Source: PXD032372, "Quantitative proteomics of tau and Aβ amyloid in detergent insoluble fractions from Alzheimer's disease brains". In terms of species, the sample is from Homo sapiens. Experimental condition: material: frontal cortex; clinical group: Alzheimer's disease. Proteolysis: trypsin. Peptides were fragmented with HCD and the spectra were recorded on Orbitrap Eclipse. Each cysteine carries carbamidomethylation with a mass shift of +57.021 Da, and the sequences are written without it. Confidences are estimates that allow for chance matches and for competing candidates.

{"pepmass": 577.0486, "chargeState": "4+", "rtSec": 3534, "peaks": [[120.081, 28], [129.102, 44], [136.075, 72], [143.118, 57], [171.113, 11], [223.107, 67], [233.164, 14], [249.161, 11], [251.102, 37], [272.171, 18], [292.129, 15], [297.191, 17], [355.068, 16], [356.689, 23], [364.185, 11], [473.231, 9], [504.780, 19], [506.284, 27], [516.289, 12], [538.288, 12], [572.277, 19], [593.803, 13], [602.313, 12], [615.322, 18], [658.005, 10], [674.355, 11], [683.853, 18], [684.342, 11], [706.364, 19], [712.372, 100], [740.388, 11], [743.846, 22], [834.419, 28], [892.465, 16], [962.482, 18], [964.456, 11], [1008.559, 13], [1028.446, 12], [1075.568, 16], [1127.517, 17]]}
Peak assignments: immonium Y at 136.075; a2 at 143.118; b2 at 171.113; PAK internal at 297.191; y8++ at 356.689; y11++ at 504.780; y7 at 615.322; y20+++ at 658.005; b7-H2O at 684.342; y8 at 712.372; y11 at 1008.559
Sequence: GLYDGPVHEVMVPAKPGSGAPAR
Estimated confidence: 0.60
Not ruled out: -
Observed mass: 2304.165 Da
Another precursor seems to contribute: SYLYQLQQEAPHPR (3+, m/z 577.29): b2 at 251.102; y2 at 272.171; b3 at 364.185; y4 at 506.284; y6 at 706.364; y7 at 834.419; y8 at 962.482; y9 at 1075.568